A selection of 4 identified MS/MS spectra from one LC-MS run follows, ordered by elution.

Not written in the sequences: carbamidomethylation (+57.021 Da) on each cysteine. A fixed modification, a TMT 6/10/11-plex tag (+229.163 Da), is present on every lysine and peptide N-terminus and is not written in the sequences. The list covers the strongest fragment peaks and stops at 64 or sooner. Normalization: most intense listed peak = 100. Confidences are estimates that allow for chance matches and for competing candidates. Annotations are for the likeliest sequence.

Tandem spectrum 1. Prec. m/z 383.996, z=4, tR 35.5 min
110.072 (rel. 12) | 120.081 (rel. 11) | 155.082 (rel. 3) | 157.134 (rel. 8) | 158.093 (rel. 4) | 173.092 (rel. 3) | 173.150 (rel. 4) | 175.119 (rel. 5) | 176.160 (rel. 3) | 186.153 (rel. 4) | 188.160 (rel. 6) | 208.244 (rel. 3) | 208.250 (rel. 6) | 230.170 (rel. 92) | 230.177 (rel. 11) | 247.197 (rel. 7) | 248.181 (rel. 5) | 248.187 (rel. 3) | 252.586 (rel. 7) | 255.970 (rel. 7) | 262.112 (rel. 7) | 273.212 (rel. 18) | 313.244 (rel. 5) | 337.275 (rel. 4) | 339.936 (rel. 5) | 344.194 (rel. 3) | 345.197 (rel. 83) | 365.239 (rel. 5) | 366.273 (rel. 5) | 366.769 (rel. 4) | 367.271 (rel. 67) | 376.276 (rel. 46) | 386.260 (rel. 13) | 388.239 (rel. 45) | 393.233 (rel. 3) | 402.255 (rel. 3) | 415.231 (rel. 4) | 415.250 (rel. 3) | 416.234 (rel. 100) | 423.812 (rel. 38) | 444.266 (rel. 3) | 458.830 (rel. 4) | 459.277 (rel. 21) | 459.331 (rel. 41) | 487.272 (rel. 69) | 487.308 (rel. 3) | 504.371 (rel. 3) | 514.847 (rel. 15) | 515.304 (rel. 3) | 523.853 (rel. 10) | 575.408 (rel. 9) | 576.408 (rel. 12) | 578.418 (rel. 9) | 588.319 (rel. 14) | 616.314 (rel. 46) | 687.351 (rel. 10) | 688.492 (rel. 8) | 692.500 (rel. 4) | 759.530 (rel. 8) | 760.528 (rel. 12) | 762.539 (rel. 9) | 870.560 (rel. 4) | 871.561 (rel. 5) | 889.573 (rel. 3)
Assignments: y1 376.276, y2++ 367.271, y3++ 423.812, y4++ 459.331, y5++ 523.853, b1 345.197, b2 416.234, b3 487.272, b4 616.314, b5 687.351, y5-H2O++ 514.847, a2 388.239, a3 459.277, a4 588.319, cleaved tag 230.170
Sequences that fit: {"DAAEAIKK": "99%"}
Backbone bonds with an ion: 7 of 7 | From protein: Isocitrate dehydrogenase [NADP] cytoplasmic (IDH1, O75874) | Neutral mass: 1531.955 Da

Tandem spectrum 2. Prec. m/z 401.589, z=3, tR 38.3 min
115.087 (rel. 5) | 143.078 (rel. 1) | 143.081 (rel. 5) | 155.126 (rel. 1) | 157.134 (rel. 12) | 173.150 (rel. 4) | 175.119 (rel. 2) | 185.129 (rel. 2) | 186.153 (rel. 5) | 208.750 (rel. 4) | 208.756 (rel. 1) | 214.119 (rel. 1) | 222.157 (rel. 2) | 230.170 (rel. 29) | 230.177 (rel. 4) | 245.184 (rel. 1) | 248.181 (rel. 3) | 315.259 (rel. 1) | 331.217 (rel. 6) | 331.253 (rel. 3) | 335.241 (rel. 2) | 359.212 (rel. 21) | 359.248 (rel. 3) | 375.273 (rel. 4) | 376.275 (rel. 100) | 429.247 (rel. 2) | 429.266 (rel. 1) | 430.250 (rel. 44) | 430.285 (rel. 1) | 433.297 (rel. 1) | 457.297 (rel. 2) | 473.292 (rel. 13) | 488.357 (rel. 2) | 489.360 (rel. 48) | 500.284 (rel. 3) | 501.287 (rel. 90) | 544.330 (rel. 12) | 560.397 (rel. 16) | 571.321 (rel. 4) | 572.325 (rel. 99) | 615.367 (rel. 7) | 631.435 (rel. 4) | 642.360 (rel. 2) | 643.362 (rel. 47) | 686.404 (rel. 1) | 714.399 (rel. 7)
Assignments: y1 376.275, y2 489.360, y2++ 245.184, y3 560.397, y4 631.435, b1 359.212, b2 430.250, b3 501.287, b4 572.325, b5 643.362, b6 714.399, y1-NH3 359.248, a1 331.217, a3 473.292, a4 544.330, a5 615.367, a6 686.404, int(AA-CO) 115.087, int(AA) 143.081, int(AL-CO) 157.134, int(AL) 185.129, int(AAA) 214.119, cleaved tag 230.170
Sequences that fit: {"EAAAAALK": "99%"}
Backbone bonds with an ion: 7 of 7 | From protein: NAD(P)H dehydrogenase [quinone] 1 (NQO1, P15559) | Neutral mass: 1201.745 Da

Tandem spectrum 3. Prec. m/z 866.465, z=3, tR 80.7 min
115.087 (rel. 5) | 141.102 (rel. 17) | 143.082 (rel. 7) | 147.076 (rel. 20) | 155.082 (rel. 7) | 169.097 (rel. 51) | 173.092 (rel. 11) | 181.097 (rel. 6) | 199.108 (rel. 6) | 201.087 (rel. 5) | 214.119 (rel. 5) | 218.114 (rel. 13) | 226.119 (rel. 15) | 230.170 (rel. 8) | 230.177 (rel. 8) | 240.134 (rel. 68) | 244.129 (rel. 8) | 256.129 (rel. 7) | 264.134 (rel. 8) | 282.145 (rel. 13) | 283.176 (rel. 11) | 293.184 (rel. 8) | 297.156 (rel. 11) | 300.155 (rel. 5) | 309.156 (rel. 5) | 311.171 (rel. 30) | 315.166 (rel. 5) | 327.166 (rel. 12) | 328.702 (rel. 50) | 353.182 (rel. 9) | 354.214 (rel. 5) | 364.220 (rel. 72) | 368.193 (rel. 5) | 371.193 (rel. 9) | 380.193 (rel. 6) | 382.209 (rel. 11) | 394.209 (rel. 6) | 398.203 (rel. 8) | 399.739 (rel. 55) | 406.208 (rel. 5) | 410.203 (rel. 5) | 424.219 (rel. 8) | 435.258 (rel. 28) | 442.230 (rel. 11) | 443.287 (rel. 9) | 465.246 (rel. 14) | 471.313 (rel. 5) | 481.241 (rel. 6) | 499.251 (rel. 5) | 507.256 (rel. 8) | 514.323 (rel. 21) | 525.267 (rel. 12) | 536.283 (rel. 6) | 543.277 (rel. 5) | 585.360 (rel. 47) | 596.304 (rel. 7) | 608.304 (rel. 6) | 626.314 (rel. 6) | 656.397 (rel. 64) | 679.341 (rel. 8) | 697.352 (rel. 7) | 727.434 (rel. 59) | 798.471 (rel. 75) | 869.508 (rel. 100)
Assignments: y1 147.076, y2 218.114, b3 443.287, b4 514.323, b5 585.360, b6 656.397, b7 727.434, b8 798.471, b9 869.508, y2-NH3 201.087, int(AAA) 214.119, int(AAT-H2O) 226.119, int(AAP) 240.134, int(AAT) 244.129, int(PTT-H2O) 282.145, int(PTT) 300.155, int(AAAP) 311.171, int(AAAT) 315.166, int(TAPT) 371.193, int(PAAAA) 382.209, int(PTTAA) 442.230, int(PTTAAT) 543.277, cleaved tag 230.170
Sequences that fit: {"AAAAAAAAAPAAAATAPTTAATTAATAAQ": "90%"}
Backbone bonds with an ion: 9 of 28 | From protein: Signal recognition particle 14 kDa protein (SRP14, P37108) | Neutral mass: 2596.373 Da

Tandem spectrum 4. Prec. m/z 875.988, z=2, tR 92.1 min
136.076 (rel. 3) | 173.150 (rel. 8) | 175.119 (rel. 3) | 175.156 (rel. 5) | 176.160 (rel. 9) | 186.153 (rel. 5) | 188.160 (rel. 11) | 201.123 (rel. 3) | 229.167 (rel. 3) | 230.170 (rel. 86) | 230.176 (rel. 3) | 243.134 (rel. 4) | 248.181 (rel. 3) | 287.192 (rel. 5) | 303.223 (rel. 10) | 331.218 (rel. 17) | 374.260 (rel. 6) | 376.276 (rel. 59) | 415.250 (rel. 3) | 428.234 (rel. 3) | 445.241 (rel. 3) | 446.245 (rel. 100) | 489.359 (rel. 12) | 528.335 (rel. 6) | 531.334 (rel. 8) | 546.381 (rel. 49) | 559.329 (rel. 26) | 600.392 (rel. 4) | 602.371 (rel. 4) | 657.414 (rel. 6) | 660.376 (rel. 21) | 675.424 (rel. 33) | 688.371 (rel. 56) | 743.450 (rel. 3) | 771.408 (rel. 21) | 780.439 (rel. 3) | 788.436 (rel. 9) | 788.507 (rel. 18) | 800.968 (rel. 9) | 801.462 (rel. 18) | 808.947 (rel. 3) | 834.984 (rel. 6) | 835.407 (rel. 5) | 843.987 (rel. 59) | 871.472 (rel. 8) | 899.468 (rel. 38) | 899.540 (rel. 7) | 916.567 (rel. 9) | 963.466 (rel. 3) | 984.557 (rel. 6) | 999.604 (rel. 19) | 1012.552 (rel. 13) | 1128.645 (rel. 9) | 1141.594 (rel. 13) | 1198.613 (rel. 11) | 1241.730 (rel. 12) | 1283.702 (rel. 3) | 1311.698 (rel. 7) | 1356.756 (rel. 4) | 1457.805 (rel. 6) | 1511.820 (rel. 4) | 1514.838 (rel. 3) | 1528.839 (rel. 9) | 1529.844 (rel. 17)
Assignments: y1 376.276, y2 489.359, y3 546.381, y4 675.424, y5 788.507, y6 916.567, b1 331.218, b2 446.245, b3 559.329, b4 688.371, b5 835.407, b6 963.466, y4-H2O 657.414, y6-NH3 899.540, y7-CH4SO 999.604, y8-CH4SO 1128.645, y9-CH4SO 1241.730, y10-CH4SO 1356.756, b2-H2O 428.234, b5-CH4SO 771.408, b6-CH4SO 899.468, b7-CH4SO 1012.552, b8-CH4SO 1141.594, b9-CH4SO 1198.613, b10-CH4SO 1311.698, a1 303.223, a3 531.334, a4 660.376, precursor-CH4SO++ 843.987, int(LE) 243.134, cleaved tag 230.170
Sequences that fit: {"TDLEM(+15.99)QIEGLK": "99%"}
Backbone bonds with an ion: 10 of 10 | Neutral mass: 1749.961 Da

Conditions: The specimen is from Homo sapiens. Sample details: run type: fraction series; material: cells; fraction: 4. Digestion: trypsin. Spectra were recorded on Q Exactive HF using HCD fragmentation.